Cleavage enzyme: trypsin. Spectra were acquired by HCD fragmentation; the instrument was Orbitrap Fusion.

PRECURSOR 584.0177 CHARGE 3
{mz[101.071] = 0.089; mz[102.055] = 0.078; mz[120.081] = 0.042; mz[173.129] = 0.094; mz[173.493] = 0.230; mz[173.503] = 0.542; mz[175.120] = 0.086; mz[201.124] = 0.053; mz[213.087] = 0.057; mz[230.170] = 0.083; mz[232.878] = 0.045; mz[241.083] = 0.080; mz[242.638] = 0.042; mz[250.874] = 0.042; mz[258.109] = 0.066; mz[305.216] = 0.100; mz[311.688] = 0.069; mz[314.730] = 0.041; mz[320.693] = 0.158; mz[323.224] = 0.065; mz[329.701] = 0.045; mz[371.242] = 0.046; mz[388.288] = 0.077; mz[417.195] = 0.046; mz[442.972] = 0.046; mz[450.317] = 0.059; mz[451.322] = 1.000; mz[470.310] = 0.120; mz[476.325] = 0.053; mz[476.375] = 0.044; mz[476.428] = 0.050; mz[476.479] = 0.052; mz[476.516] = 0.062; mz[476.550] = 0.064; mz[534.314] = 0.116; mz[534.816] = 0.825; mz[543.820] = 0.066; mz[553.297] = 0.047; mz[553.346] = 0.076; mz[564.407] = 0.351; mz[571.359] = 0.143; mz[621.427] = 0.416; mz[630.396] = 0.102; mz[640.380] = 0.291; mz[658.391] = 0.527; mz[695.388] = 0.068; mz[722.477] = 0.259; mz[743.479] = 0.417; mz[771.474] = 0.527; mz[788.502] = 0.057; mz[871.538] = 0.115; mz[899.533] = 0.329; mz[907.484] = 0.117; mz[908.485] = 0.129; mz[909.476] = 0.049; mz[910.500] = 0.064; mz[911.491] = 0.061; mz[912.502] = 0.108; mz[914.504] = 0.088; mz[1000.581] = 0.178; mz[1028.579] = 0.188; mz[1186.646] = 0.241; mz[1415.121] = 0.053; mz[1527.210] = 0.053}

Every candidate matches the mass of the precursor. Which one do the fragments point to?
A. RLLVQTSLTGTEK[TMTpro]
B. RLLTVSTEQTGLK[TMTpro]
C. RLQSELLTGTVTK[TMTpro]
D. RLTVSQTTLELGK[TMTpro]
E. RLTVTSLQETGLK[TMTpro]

E fits best.

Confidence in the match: 99%
Identified fragments: 101.071 is immonium Q, 102.055 is immonium E, 173.129 is internal TV-CO, 201.124 is internal TV, 258.109 is internal QE, 305.216 is intact tag, 320.693 is b6-H2O^2, 329.701 is b6^2, 371.242 is b3, 451.322 is y1, 470.310 is b4, 553.346 is b5-H2O, 564.407 is y2, 571.359 is b5, 621.427 is y3, 630.396 is a6, 640.380 is b6-H2O, 658.391 is b6, 722.477 is y4, 743.479 is a7, 771.474 is b7, 871.538 is a8, 899.533 is b8, 1000.581 is a9, 1028.579 is b9, 1186.646 is b11